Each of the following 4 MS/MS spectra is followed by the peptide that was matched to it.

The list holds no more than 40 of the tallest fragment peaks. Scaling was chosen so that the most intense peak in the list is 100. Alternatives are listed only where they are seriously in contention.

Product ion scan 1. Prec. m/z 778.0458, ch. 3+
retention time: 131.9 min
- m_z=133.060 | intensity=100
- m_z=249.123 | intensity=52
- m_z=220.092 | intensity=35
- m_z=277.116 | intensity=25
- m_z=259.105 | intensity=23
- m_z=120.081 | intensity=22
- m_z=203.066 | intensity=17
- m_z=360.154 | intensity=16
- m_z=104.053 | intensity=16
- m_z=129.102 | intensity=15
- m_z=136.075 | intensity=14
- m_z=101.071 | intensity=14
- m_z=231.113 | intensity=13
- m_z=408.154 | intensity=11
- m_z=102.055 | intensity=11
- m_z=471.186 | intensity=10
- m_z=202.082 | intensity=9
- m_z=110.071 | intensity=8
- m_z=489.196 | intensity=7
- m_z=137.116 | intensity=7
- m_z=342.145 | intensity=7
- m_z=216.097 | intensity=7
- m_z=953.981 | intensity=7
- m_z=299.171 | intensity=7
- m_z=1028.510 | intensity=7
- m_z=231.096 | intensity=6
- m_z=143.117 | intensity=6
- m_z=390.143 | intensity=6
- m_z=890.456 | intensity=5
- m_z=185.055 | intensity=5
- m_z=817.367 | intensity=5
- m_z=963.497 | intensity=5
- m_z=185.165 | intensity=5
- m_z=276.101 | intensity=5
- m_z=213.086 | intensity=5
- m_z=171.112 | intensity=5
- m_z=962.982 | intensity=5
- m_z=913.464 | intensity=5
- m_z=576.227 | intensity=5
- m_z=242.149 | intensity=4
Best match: EFTESQLQEGKHVIGLQMGSN - very likely, 90%
Mass error: -0.4 ppm | Protein's organism: Homo sapiens | Neutral mass: 2331.116 Da
Interpreted peaks:
101.07,immonium Q
102.06,a1
104.05,immonium M
110.07,immonium H
120.08,immonium F
133.06,y1
143.12,int. IG-CO
171.11,int. IG
202.08,y2-H2O
203.07,y2-NH3
213.09,int. TE-H2O
216.10,int. SQ
220.09,y2
231.10,int. TE
242.15,int. QL
249.12,a2
259.11,b2-H2O
276.10,int. MGS
277.12,b2
299.17,int. GLQ
360.15,b3-H2O
390.14,y4-H2O
408.15,y4
489.20,b4-H2O
576.23,b5-H2O
817.37,b7-H2O
890.46,b16-NH3++
913.46,y17++
953.98,b17-H2O++
962.98,b17++
1028.51,b18++

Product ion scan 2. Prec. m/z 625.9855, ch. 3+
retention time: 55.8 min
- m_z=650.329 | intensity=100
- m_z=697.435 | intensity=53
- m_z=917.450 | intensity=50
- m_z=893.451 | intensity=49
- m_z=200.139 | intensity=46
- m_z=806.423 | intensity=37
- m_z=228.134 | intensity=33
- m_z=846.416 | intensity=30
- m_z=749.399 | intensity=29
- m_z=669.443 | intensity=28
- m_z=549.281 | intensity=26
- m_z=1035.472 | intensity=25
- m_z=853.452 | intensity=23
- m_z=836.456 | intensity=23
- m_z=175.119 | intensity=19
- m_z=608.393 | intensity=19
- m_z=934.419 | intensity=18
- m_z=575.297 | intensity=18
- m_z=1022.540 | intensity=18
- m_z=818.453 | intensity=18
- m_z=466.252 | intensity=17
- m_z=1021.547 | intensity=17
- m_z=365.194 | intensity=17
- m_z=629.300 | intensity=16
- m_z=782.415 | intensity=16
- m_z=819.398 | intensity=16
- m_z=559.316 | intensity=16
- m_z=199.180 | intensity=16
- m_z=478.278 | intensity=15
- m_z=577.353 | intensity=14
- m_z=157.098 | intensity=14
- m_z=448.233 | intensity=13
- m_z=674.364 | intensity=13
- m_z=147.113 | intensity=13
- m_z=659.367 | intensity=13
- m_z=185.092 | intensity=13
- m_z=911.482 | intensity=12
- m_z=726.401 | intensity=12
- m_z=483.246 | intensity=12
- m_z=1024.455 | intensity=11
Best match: LNHLVSATM[+15.9949]SGVTTC[+57.0215]LR - near certain, 99%
Mass error: +0.2 ppm | Neutral mass: 1874.935 Da
Interpreted peaks:
157.10,int. GV
175.12,y1
200.14,a2
228.13,b2
365.19,b3
448.23,y3
478.28,b4
483.25,b9-H2O++
549.28,y4
650.33,y5
749.40,y6
806.42,y7
818.45,b8-H2O
836.46,b8
893.45,y8

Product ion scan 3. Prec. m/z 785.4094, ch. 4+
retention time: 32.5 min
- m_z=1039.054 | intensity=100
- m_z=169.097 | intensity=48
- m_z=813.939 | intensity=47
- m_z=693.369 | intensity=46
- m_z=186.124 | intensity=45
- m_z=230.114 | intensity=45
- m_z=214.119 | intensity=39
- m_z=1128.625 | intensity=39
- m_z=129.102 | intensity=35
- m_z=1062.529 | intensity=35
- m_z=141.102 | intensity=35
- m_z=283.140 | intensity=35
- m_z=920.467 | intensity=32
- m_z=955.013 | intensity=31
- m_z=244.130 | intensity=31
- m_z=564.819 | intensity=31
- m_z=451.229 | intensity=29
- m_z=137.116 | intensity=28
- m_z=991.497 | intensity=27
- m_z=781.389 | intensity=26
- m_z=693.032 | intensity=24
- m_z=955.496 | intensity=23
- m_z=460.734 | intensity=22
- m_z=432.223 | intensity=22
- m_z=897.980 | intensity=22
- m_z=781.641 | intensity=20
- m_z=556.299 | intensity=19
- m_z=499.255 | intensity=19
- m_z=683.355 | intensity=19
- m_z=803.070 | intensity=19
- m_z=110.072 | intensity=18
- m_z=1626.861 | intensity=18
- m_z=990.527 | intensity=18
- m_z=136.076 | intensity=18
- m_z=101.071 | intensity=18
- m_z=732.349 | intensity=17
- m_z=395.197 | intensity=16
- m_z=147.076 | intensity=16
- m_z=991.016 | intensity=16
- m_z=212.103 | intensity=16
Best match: NVGAGGPAPAAGAAPAGGPAPSTAAAPAEEKKVEAK - very likely, 90%
Mass error: -0.7 ppm | Protein's organism: Homo sapiens | Neutral mass: 3137.608 Da
Interpreted peaks:
129.10,y1-H2O
141.10,int. PA-CO
169.10,int. PA
186.12,a2
212.10,int. GGP
214.12,b2
244.13,int. TAA
283.14,int. AGGP
451.23,int. PAGGPA
499.26,int. PSTAAA
556.30,y10-NH3++
564.82,y10++
693.03,y22+++
693.37,y22+++ 13C
813.94,y16++
897.98,y18++
920.47,b12
955.01,y20++
990.53,y21++
991.50,b13
1039.05,y22++
1062.53,b14
1128.63,y10
1626.86,y16

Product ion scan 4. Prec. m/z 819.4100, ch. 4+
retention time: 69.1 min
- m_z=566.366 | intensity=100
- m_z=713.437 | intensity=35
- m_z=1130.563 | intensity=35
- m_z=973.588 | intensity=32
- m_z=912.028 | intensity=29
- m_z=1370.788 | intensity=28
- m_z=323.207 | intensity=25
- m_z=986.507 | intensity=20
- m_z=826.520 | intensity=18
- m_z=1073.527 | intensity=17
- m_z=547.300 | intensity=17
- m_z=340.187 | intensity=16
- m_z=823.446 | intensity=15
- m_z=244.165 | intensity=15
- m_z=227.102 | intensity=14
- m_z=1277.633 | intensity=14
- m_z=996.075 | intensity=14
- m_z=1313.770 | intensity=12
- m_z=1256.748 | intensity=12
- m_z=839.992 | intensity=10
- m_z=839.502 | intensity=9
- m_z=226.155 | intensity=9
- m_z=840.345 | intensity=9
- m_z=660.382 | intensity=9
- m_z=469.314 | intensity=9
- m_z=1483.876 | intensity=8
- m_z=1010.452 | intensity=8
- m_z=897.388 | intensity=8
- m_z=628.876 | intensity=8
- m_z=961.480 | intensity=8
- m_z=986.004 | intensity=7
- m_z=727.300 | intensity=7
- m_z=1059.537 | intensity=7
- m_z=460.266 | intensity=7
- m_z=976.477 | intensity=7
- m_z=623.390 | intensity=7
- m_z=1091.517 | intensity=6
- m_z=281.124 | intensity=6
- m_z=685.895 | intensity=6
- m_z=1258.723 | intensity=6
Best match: [+43.0058]-C[+57.0215]DTPPPC[+57.0215]PRC[+57.0215]PAPELLGGPSVFLFPPKPK - very likely, 90%
Mass error: -0.9 ppm | Protein's organism: Homo sapiens | Neutral mass: 3273.611 Da
Interpreted peaks:
226.16,y2-H2O
227.10,int. PE
244.17,y2
323.21,int. PPK
340.19,int. PEL
469.31,y4
566.37,y5
628.88,y11++
685.90,y13++
713.44,y6
826.52,y7
912.03,y17++
973.59,y8
996.08,y19++
1256.75,y11
1313.77,y12
1370.79,y13
1483.88,y14

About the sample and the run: The specimen is from Homo sapiens. Ions fragmented via HCD.